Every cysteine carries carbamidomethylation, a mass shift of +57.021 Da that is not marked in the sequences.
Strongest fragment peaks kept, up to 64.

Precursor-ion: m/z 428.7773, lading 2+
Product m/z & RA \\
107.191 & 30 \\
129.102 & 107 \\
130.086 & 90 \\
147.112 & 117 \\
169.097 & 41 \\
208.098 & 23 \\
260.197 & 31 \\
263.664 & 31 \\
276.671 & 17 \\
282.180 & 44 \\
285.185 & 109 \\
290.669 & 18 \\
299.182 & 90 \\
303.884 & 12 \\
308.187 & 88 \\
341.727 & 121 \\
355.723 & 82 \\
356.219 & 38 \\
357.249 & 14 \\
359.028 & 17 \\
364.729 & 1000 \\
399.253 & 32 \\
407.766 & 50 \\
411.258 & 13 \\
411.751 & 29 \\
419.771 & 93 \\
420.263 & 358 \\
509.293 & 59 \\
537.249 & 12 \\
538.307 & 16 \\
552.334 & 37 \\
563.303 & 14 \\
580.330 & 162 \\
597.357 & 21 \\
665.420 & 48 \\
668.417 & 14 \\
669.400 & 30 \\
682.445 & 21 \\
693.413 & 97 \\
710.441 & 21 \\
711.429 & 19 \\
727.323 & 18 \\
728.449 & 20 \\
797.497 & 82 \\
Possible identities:
- RRVNALK (high)
Elemental formula: C36H69N15O9
Theoretical neutral mass: 855.5403 Da
Share of listed intensity explained: 41%
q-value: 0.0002
Protein match: Nucleosome assembly protein 1-like 1 (NAP1L1, P55209)
Measured neutral mass: 855.540 Da
What each peak is: {"129.102": "y1-H2O+", "130.086": "y1-NH3+", "147.112": "y1+", "260.197": "y2+", "263.664": "b4++", "290.669": "b5-NH3++", "299.182": "b5++", "355.723": "b6++", "419.771": "parent-H2O++", "420.263": "parent-NH3++", "509.293": "b4-NH3+", "580.330": "b5-NH3+", "597.357": "b5+", "682.445": "a6+", "693.413": "b6-NH3+", "710.441": "b6+"}

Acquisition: organism=Homo sapiens. Sample details: material: right atrium biopsy; clinical group: mitral valve regurgitation; fraction: 11. Protease: trypsin. Instrument and fragmentation method: Q Exactive, HCD.